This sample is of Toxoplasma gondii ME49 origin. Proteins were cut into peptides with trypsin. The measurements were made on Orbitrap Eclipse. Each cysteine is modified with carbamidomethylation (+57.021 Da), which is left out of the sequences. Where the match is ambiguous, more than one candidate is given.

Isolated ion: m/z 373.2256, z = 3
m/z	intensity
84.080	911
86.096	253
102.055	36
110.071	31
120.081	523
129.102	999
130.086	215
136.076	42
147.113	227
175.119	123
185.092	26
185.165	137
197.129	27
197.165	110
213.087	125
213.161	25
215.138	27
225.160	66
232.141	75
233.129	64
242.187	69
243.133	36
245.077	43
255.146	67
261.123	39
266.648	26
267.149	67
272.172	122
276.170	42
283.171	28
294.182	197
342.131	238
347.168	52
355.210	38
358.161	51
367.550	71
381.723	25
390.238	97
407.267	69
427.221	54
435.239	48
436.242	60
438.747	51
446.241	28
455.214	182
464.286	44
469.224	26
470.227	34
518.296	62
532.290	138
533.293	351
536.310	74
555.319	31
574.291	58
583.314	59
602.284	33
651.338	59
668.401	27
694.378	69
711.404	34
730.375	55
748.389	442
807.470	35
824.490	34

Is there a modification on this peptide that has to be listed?
No, nothing to report.

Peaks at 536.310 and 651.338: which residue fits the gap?
The match is aspartate (D): gap 115.028, residue mass 115.027.

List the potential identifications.
KIKPDELFK, probability 99%

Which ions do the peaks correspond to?
147.113 y1; 294.182 y2; 407.267 y3; 536.310 y4; 651.338 y5; 748.389 y6; 438.747 y7++; 242.187 b2; 711.404 b6; 824.490 b7; 129.102 y1-H2O; 130.086 y1-NH3; 276.170 y2-H2O; 390.238 y3-NH3; 518.296 y4-H2O; 730.375 y6-H2O; 225.160 b2-NH3; 283.171 b5-NH3++; 694.378 b6-NH3; 807.470 b7-NH3; 367.550 p-NH3+++; 342.131 int PDE; 358.161 int DEL; 455.214 int PDEL; 470.227 int KPDE; 602.284 int PDELF; 84.080 imm K-NH3; 86.096 imm L/I; 102.055 imm E; 120.081 imm F